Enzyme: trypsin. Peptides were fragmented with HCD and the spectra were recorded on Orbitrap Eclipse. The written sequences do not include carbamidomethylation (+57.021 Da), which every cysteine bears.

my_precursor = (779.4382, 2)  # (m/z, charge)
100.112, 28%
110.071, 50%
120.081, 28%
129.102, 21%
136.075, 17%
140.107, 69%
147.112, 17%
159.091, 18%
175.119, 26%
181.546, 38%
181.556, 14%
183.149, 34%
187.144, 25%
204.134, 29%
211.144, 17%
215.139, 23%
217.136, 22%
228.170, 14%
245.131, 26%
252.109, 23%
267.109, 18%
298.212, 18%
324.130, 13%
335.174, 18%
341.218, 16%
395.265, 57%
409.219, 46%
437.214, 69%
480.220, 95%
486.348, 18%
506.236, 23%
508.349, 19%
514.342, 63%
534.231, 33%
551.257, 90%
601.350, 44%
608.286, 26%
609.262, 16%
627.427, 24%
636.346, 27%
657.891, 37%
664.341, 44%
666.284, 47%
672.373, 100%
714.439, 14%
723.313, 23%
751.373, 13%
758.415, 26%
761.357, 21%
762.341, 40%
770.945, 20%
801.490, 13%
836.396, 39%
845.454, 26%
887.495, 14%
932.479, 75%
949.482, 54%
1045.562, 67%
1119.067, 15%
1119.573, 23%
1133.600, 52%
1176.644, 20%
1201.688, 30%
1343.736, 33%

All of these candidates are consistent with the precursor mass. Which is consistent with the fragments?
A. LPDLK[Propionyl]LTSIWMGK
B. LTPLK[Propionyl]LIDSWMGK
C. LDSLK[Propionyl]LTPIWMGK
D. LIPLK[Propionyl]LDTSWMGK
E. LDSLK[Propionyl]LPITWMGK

B, peptide LTPLK[Propionyl]LIDSWMGK. Per candidate, the matched b and y ions number 4 for A, 11 for B, 3 for C, 4 for D and 3 for E.

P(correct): 0.90
Annotated peaks: 147.112 y1, 204.134 y2, 335.174 y3, 608.286 y5, 723.313 y6, 836.396 y7, 949.482 y8, 1133.600 y9, 1343.736 y11, 672.373 y11++, 215.139 b2, 129.102 y1-H2O, 187.144 a2, 395.265 int PLK[Propionyl], 508.349 int PLK[Propionyl]L, 159.091 immonium W